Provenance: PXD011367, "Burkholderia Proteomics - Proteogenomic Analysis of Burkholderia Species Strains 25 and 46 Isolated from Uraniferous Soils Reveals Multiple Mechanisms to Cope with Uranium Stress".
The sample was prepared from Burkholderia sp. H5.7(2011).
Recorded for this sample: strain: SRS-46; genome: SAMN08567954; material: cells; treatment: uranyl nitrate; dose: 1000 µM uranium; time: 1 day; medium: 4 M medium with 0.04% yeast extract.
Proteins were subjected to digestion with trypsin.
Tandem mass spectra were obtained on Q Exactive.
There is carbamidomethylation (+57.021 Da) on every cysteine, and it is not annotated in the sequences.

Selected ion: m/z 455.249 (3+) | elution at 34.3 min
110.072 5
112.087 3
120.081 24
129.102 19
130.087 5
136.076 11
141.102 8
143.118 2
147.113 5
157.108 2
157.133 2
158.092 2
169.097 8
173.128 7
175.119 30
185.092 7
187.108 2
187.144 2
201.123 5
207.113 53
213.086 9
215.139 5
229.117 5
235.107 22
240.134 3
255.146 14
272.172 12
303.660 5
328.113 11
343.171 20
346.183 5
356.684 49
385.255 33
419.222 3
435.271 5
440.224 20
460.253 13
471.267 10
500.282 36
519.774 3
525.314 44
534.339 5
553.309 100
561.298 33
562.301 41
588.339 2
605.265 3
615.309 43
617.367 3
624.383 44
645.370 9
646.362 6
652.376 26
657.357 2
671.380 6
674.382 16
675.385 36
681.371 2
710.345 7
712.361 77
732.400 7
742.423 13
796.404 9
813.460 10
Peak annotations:
imm(R-NH3): 112.09
y1-H2O: 157.11
y1-NH3: 158.09
y1: 175.12
int(PD-CO): 185.09
int(DL-CO): 201.12
int(PD): 213.09
int(DL): 229.12
y2-NH3: 255.15
y2: 272.17
int(PDD): 328.11
b3: 343.17
y6^2: 356.68
y3: 385.26
b4: 440.22
y4: 500.28
a5: 525.31
b5: 553.31
y5: 615.31
a6: 624.38
b6: 652.38
y6: 712.36
b7-NH3: 732.40
Suggested sequence: RGEPLVPDDLPR (prob. 99%)
Molecular formula: C59H98N18O19; Theoretical neutral mass: 1362.7256 Da; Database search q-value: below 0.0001; Order taken from the database: R1-E3